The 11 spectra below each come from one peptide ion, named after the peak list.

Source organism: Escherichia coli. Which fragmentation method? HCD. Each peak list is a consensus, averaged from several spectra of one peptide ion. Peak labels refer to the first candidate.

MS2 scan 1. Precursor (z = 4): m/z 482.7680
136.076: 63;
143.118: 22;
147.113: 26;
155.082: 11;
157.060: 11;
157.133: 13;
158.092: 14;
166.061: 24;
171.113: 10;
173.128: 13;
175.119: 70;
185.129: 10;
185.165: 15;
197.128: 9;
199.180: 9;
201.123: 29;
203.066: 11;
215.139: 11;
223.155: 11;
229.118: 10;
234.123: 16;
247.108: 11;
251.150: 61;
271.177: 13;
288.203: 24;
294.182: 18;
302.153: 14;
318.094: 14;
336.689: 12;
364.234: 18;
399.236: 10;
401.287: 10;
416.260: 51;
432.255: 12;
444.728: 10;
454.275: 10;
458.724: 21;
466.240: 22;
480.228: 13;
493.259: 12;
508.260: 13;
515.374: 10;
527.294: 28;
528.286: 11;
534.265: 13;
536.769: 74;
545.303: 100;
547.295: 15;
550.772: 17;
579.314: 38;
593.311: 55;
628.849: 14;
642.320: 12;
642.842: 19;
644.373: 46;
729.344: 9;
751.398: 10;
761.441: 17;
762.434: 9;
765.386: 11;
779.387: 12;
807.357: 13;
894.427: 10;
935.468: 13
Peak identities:
  175.119 y1 +R
  288.203 y2 +L
  416.260 y3 +Q
  545.303 y4 +E
  644.373 y5 +V
  251.150 b2 +IH
  364.234 b3 +L
  527.294 b4 +Y
  642.320 b5 +D
  779.387 b6 +H
  458.724 b7²⁺ +H
  508.260 b8²⁺ +V
  536.769 b9²⁺ +G
  593.311 b10²⁺ +L
  642.842 b11²⁺ +V
  158.092 y1-NH3
  271.177 y2-NH3
  399.236 y3-NH3
  223.155 a2
  751.398 a6
  143.118 int(GL-CO)
  171.113 int(GL)
  201.123 int(VE-CO)
  229.118 int(VE)
  136.076 Imm-Y
Leading candidate: IHLYDHHVGLVVEQLR
Match probability: 0.99

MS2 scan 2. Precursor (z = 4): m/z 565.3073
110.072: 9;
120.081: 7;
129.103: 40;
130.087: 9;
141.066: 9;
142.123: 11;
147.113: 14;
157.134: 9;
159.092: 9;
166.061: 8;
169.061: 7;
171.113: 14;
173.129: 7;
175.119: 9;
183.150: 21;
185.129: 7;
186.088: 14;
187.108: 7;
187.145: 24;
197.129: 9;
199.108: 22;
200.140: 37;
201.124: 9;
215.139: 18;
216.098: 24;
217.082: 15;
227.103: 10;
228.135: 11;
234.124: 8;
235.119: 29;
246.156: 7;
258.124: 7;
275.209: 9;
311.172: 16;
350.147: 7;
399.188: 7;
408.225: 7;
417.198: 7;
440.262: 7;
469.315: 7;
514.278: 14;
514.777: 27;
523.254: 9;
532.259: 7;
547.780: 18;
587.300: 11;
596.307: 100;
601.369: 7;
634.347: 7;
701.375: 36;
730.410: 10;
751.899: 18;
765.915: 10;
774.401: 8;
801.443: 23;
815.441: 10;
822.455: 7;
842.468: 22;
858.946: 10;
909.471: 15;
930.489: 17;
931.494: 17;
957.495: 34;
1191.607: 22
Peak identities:
  147.113 y1 +K
  275.209 y2 +K
  469.315 y4 +PP
  842.468 y7 +GC[+57.0215]R
  215.139 b2 +IT
  129.103 y1-H2O
  130.087 y1-NH3
  587.300 y10-NH3²⁺
  197.129 b2-H2O
  311.172 b3-H2O
  187.145 a2
  110.072 Imm-H
Leading candidate: ITNITDVTPIPHNGC[+57.0215]RPPKK
Match probability: 0.90

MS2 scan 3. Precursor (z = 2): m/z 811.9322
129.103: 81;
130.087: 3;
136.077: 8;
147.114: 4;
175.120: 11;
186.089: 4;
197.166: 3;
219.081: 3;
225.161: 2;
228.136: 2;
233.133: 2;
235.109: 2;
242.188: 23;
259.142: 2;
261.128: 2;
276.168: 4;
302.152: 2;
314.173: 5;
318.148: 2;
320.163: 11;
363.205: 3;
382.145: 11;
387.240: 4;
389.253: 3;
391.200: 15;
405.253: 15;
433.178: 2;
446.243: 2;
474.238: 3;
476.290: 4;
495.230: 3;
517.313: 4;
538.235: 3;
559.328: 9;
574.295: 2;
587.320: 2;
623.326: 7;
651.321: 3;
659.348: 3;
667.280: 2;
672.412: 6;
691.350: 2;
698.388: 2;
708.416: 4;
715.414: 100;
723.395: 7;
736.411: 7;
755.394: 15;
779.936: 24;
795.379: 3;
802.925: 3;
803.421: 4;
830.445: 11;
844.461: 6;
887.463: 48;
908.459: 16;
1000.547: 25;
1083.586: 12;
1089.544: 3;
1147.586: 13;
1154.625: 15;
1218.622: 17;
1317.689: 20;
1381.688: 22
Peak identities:
  175.120 y1 +R
  276.168 y2 +T
  389.253 y3 +L
  517.313 y5 +GA
  715.414 y7 +PT
  830.445 y8 +D
  887.463 y9 +G
  1000.547 y10 +I
  1147.586 y11 +M[+15.9949]
  574.295 y11²⁺
  1218.622 y12 +A
  1381.688 y13 +Y
  691.350 y13²⁺
  755.394 y14²⁺ +K
  242.188 b2 +IK
  405.253 b3 +Y
  476.290 b4 +A
  623.326 b5 +M[+15.9949]
  736.411 b6 +I
  908.459 b8 +GD
  259.142 y2-NH3
  698.388 y7-NH3
  1083.586 y11-CH4SO
  1154.625 y12-CH4SO
  1317.689 y13-CH4SO
  659.348 y13-CH4SO²⁺
  723.395 y14-CH4SO²⁺
  225.161 b2-NH3
  387.240 b3-H2O
  559.328 b5-CH4SO
  672.412 b6-CH4SO
  844.461 b8-CH4SO
  1089.544 b10-NH3
  708.416 a6
  779.936 prec-CH4SO²⁺
  802.925 prec-H2O²⁺
  803.421 prec-NH3²⁺
  219.081 int(AM[+15.9949])
  233.133 int(M[+15.9949]I-CO)
  235.109 int(YA)
  261.128 int(M[+15.9949]I)
  318.148 int(M[+15.9949]IG)
  363.205 int(KYA)
  382.145 int(YAM[+15.9949])
  433.178 int(M[+15.9949]IGD)
  495.230 int(YAM[+15.9949]I)
  136.077 Imm-Y
Leading candidate: IKYAM[+15.9949]IGDPTGALTR
Match probability: 0.99

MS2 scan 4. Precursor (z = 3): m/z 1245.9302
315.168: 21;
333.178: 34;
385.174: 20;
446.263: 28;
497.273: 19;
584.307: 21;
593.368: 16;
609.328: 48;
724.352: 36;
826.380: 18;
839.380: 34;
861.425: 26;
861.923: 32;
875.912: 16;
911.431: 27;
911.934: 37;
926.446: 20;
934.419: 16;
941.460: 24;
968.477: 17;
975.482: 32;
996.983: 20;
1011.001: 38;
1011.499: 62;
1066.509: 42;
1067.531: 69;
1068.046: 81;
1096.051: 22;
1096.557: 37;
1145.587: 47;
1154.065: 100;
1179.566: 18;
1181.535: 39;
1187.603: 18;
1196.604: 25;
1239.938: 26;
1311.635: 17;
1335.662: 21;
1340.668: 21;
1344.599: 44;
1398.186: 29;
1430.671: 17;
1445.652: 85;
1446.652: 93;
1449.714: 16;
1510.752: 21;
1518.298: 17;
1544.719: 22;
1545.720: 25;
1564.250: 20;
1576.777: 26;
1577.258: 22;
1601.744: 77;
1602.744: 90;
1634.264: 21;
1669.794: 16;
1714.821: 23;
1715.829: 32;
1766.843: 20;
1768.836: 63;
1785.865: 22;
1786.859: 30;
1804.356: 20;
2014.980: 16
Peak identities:
  333.178 y3 +EGK
  446.263 y4 +L
  609.328 y5 +Y
  724.352 y6 +D
  839.380 y7 +D
  1446.652 y12
  1545.720 y13 +V
  1602.744 y14 +G
  1715.829 y15 +L
  1786.859 y16 +A
  2014.980 y18 +EV
  1340.668 y24²⁺
  1398.186 y25²⁺ +D
  1576.777 y28²⁺ +LED
  1634.264 y29²⁺ +D
  1669.794 y30²⁺ +A
  1768.836 y32²⁺ +PT
  1179.566 y32³⁺
  1804.356 y33²⁺ +A
  584.307 b6
  941.460 b9 +LED
  861.425 b16²⁺
  975.482 b18²⁺ +EV
  1011.001 b19²⁺ +A
  1096.051 b21²⁺ +LG
  1145.587 b22²⁺ +V
  1564.250 b29²⁺
  1766.843 b32²⁺ +YLE
  315.168 y3-H2O
  1187.603 b23-NH3²⁺
  1239.938 prec-H2O³⁺
  385.174 int(PTAD)
  861.923 b16²⁺+i
  1011.499 b19²⁺+i
  1096.557 b21²⁺+i
  1577.258 y28²⁺+i
Leading candidate: KAPTADLEDDRPSLPDEVALGVTYDN[+0.9840]IDDYLEGK
Match probability: 0.99

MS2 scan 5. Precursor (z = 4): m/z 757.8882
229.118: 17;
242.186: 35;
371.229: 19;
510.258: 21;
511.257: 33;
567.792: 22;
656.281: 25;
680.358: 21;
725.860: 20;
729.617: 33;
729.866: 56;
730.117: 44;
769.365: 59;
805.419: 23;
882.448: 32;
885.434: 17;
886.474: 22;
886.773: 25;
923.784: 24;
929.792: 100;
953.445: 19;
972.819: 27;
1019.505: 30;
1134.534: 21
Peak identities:
  656.281 y5
  769.365 y6 +L
  882.448 y7 +I
  1019.505 y8 +H
  510.258 y8²⁺
  1134.534 y9 +D
  885.434 y15²⁺
  680.358 y17³⁺ +RL
  805.419 y20³⁺ +FID
  886.773 y22³⁺ +ED
  929.792 y23³⁺ +E
  729.617 y24⁴⁺ +K
  242.186 b2 +IK
  371.229 b3 +E
  229.118 int(ID)
  729.866 y24⁴⁺+i
  730.117 y24⁴⁺+2i
Leading candidate: IKEEDFIDRLLVANTHDHILC[+57.0215]FSSR
Match probability: 0.90

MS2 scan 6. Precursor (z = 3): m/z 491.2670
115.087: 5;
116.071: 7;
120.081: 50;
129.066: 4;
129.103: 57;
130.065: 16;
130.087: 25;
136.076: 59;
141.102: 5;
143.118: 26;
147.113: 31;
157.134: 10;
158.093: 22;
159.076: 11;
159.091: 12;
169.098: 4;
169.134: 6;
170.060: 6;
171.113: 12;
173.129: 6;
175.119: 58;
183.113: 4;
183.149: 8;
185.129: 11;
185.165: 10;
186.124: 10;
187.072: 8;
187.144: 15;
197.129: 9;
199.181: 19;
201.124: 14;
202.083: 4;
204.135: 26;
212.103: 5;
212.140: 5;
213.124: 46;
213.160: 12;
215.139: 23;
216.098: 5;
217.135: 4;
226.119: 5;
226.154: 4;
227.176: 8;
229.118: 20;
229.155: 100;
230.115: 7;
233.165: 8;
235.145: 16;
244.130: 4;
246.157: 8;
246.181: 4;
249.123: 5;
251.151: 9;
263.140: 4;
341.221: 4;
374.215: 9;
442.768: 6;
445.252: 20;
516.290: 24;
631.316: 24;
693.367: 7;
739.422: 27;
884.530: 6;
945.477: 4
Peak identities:
  175.119 y1 +R
  246.157 y2 +A
  374.215 y3 +Q
  445.252 y4 +A
  516.290 y5 +A
  631.316 y6 +D
  945.477 y10
  185.129 b2 +IA
  158.093 y1-NH3
  157.134 a2
Leading candidate: IALTQSGGLDAAQAR
Match probability: 0.99

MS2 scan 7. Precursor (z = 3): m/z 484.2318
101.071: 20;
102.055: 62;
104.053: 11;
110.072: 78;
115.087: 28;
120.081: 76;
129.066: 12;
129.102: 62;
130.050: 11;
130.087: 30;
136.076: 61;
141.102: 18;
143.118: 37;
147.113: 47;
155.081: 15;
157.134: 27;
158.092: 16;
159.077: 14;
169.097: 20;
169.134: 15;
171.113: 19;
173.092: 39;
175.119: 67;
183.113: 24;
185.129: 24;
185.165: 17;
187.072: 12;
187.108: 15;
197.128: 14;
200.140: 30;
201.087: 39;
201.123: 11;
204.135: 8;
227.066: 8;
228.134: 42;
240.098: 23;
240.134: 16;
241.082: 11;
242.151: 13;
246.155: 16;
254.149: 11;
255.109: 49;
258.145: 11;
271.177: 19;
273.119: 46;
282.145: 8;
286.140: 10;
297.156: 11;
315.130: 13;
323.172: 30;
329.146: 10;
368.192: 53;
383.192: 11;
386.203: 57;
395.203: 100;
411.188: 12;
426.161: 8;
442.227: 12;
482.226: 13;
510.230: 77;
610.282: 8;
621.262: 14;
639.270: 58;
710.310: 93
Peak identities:
  175.119 y1 +R
  395.203 y3 +GY
  510.230 y4 +D
  639.270 y5 +E
  710.310 y6 +A
  185.129 b2 +IA
  442.227 b4 +EQ
  158.092 y1-NH3
  621.262 y5-H2O
  610.282 b6-H2O
  157.134 a2
  242.151 int(GIA)
  315.130 int(QEG)
  329.146 int(AEQ)
  101.071 Imm-Q
  102.055 Imm-E
  136.076 Imm-Y
Leading candidate: IAEQEGIAEDGYR
Match probability: 0.99

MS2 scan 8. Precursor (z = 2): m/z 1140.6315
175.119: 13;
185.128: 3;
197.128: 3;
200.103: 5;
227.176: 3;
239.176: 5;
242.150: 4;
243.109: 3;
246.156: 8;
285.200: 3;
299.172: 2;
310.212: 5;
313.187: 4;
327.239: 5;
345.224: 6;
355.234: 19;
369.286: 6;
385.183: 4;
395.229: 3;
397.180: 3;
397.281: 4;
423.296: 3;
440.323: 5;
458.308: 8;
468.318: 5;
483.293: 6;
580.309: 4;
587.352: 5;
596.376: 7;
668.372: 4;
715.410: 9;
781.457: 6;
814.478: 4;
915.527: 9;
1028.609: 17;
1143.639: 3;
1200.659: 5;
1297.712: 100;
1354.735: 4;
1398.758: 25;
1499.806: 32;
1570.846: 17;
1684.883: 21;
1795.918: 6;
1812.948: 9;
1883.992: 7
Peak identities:
  175.119 y1 +R
  246.156 y2 +A
  345.224 y3 +V
  458.308 y4 +L
  587.352 y5 +E
  715.410 y6 +Q
  814.478 y7 +V
  915.527 y8 +T
  1028.609 y9 +I
  1143.639 y10 +D
  1200.659 y11 +G
  1297.712 y12 +P
  1398.758 y13 +T
  1499.806 y14 +T
  1570.846 y15 +A
  1684.883 y16 +N
  1812.948 y17 +Q
  1883.992 y18 +A
  397.281 b4
  468.318 b5 +A
  596.376 b6 +Q
  781.457 b8 +NA
  1795.918 y17-NH3
  369.286 a4
  440.323 a5
  185.128 int(LA)
  200.103 int(AQ)
  227.176 int(LL)
  243.109 int(QN)
  313.187 int(LAQ)
  355.234 int(GLLA)
  385.183 int(AQNA)
Leading candidate: IGLLAQNATTPGDITVQELVAR
Match probability: 0.99

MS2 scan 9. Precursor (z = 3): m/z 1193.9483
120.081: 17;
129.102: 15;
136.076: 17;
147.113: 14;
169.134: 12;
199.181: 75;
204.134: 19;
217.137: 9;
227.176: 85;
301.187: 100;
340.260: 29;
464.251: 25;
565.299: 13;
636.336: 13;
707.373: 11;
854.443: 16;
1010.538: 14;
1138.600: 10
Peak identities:
  147.113 y1 +K
  204.134 y2 +G
  301.187 y3 +P
  464.251 y4 +Y
  565.299 y5 +T
  636.336 y6 +A
  707.373 y7 +A
  854.443 y8 +F
  1010.538 y10 +GV
  1138.600 y11 +Q
  227.176 b2 +II
  340.260 b3 +L
  129.102 y1-H2O
  199.181 a2
  120.081 Imm-F
  136.076 Imm-Y
Leading candidate: IILMNNEALGLVHQQQSLFYEQGVFAATYPGK
Match probability: 0.90

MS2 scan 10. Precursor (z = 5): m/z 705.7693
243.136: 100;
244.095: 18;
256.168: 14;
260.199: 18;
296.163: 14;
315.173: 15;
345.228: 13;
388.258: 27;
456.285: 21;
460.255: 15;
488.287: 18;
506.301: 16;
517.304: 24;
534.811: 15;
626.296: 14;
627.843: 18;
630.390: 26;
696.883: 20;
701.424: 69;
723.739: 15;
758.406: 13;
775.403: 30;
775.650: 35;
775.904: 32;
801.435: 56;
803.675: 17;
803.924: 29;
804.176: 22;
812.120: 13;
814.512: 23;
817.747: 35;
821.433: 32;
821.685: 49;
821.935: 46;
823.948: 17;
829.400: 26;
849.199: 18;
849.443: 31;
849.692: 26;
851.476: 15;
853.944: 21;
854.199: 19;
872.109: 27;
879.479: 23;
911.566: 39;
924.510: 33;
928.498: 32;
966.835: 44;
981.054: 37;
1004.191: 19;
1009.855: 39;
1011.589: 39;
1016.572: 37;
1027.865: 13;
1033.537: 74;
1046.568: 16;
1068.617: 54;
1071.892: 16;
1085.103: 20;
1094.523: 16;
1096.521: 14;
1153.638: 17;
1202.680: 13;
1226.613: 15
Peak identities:
  260.199 y2 +LK
  388.258 y4 +GA
  517.304 y5 +E
  630.390 y6 +L
  701.424 y7 +A
  814.512 y8 +I
  911.566 y9 +P
  456.285 y9²⁺
  1202.680 y11 +QY
  924.510 y17²⁺
  981.054 y18²⁺ +L
  1016.572 y19²⁺ +A
  1085.103 y20²⁺ +H
  723.739 y20³⁺
  1153.638 y21²⁺ +H
  812.120 y22³⁺ +K
  879.479 y24³⁺ +SD
  928.498 y25³⁺ +F
  966.835 y26³⁺ +D
  1009.855 y27³⁺ +E
  1033.537 y28³⁺ +A
  243.136 b2 +IE
  817.747 b22³⁺
  872.109 b23³⁺ +Y
  296.163 b3-H2O
  244.095 int(DQ)
  256.168 int(ALA)
Leading candidate: IEALAEDFSDKHHALFLGRGDQYPIALEGALK
Match probability: 0.99

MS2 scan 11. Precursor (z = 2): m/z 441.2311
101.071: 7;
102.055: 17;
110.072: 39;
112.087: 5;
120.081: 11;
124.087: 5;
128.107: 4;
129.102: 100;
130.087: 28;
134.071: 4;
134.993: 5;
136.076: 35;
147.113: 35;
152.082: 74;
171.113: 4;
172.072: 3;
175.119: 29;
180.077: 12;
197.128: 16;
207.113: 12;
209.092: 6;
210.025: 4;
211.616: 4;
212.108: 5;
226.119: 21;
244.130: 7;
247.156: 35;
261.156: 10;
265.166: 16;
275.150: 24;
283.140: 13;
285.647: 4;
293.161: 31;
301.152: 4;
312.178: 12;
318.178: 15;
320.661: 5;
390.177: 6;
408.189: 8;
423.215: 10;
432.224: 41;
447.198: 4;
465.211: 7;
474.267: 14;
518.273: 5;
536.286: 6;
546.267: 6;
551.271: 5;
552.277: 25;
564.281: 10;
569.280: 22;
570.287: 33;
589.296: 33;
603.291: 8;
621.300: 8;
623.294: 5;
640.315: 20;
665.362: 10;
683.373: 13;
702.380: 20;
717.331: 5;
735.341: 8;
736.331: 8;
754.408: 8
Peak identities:
  147.113 y1 +K
  261.156 y2 +N
  171.113 b2 +IG
  318.178 b3 +F
  465.211 b4 +M[+15.9949]
  564.281 b5 +V
  621.300 b6 +G
  735.341 b7 +N
  129.102 y1-H2O
  130.087 y1-NH3
  244.130 y2-NH3
  301.152 y3-NH3
  447.198 b4-H2O
  546.267 b5-H2O
  603.291 b6-H2O
  717.331 b7-H2O
  536.286 a5
  432.224 prec-H2O²⁺
  120.081 Imm-F
Leading candidate: IGFM[+15.9949]VGNK
Match probability: 0.99